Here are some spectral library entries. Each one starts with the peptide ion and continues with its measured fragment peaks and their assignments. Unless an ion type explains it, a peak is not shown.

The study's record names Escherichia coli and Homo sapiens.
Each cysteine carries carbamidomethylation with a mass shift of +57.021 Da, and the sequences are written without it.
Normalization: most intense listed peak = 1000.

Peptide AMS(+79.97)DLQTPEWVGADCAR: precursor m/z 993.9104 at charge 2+
1160.512: 1000 "y10+",
1261.560: 367 "y11+",
649.271: 330 "y6+",
500.216: 162 "b5-H3PO4+",
748.339: 161 "y7+",
387.133: 152 "b4-H3PO4+",
1389.616: 147 "y12+",
934.417: 145 "y8+",
729.320: 143 "b7-H3PO4+",
628.275: 137 "b6-H3PO4+",
406.186: 135 "y3+",
472.221: 110 "internal EWVG",
1372.600: 95 "y12-NH3+",
485.109: 93 "b4+",
521.213: 65 "y4+",
175.118: 58 "y1+",
1142.499: 55 "y10-H2O+",
203.084: 52 "b2+",
175.089: 46 "a2+",
592.250: 45 "y5+",
242.149: 40 "internal LQ",
1063.462: 35 "y9+",
632.243: 34 "y6-NH3+",
199.107: 31 "internal TP",
504.184: 25 "y4-NH3+"
P(correct): 99%